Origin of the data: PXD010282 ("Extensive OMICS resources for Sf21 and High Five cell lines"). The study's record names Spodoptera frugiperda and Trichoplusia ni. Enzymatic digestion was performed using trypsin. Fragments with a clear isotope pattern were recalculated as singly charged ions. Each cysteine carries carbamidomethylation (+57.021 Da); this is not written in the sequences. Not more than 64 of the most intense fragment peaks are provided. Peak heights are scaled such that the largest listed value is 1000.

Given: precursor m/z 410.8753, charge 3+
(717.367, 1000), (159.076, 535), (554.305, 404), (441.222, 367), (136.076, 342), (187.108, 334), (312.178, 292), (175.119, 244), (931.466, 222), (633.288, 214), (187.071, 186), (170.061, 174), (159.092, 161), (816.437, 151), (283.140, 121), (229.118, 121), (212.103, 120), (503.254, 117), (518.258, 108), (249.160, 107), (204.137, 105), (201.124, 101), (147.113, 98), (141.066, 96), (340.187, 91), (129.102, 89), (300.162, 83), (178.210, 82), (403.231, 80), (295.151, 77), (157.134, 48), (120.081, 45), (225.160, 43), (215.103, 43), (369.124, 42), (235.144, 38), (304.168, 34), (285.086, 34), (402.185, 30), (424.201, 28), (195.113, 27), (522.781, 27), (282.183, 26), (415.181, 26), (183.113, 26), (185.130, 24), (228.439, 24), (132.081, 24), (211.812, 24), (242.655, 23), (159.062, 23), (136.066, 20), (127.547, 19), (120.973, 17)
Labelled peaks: y1 175.119; y2 312.178; y3 441.222; y4 554.305; y5 717.367; y6 816.437; y7 931.466; y8 2+ 522.781; b2 187.071; b4 415.181; y2-NH3 295.151; y3-NH3 424.201; a2 159.076; internal AL-CO 157.134; internal AL 185.130; internal DV-CO 187.108; internal LD-CO 201.124; internal DV 215.103; internal LD 229.118; imm Y 136.076
Candidate peptides:
1. DALDVYIEHR 0.99
Molecular formula: C54H83N15O18
Theoretical neutral mass: 1229.6041 Da
Explained intensity: 66%
Backbone bonds with an ion: 8 of 9
Precursor neutral mass: 1229.604 Da
Residues whose order the peaks leave open: D1-A2